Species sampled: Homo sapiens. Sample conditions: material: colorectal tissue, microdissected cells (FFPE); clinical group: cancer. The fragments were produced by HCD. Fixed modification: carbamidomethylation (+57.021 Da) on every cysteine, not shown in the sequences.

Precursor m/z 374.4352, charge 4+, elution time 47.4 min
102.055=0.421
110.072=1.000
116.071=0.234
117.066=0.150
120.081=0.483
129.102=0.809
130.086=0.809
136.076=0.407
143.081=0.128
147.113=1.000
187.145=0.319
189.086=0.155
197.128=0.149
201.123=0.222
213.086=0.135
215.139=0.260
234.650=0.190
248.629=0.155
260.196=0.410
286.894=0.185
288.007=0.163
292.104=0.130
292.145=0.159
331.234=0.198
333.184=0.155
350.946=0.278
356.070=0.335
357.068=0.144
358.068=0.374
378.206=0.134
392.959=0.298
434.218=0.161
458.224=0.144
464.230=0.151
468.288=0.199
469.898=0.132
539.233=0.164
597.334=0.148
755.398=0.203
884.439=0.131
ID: SGDHTLEGTEHAIK
Confidence: very strong
Mods: none
Chemical formula: C62H99N19O24
Theoretical neutral mass: 1493.7110 Da
Precursor mass error: +0.4 ppm
Explained intensity: 61%
Source protein: von Willebrand factor A domain-containing protein 8 (VWA8, A3KMH1)
Taxon: Homo sapiens
Precursor neutral mass: 1493.712 Da
Stretches of unproven order: G2-T5, G8-T9
Identified fragments: y1 147.113 | y2 260.196 | y3 331.234 | y4 468.288 | y4^2+ 234.650 | y5 597.334 | y7 755.398 | y7^2+ 378.206 | y8 884.439 | y9^3+ 333.184 | y13^3+ 469.898 | y1-18 129.102 | y1-17 130.086 | y8-17^2+ 434.218 | a2 117.066 | int. TL-28 187.145 | int. TL-18 197.128 | int. TL 215.139 | E immonium 102.055 | H immonium 110.072